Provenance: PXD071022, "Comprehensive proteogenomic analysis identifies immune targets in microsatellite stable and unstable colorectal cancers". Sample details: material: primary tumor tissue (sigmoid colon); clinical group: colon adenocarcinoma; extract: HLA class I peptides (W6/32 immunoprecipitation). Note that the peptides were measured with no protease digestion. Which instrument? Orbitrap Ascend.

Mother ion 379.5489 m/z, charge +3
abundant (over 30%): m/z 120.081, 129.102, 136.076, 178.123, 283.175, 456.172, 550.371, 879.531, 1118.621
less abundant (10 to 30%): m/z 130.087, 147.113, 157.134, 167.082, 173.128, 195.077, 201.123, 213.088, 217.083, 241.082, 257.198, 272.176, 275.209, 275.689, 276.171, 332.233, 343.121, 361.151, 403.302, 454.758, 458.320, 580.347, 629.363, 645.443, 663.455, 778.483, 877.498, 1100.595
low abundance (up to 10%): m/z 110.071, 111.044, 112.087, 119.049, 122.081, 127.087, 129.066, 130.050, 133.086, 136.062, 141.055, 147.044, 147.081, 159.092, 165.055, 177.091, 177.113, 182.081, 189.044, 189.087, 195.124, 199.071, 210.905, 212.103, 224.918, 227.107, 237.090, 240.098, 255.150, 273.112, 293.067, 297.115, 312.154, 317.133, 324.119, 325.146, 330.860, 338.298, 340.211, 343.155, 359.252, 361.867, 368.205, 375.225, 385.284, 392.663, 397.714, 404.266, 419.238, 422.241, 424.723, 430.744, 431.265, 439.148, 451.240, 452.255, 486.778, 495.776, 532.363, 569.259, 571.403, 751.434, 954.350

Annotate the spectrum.
147.11 is y1 +K, 275.21 is y2 +K, 403.30 is y3 +K, 550.37 is y4 +F, 275.69 is y4^2, 663.46 is y5 +I, 332.23 is y5^2, 778.48 is y6 +D, 879.53 is y7 +T, 129.10 is y1-H2O, 130.09 is y1-NH3, 257.20 is y2-H2O, 532.36 is y4-H2O, 431.27 is y7-H2O^2, 240.10 is b2-H2O, 241.08 is b2-NH3, 456.17 is b4-H2O, 569.26 is b5-H2O, 404.27 is internal FKK, 120.08 is imm. F

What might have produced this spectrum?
{"QETDIFKKK": 0.99}

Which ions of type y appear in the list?
y1, y2, y3, y4, y5, y6 and y7.

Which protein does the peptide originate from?
40S small subunit processome assembly factor 1 (FSAF1, Q8NDD1), residues 233 to 241.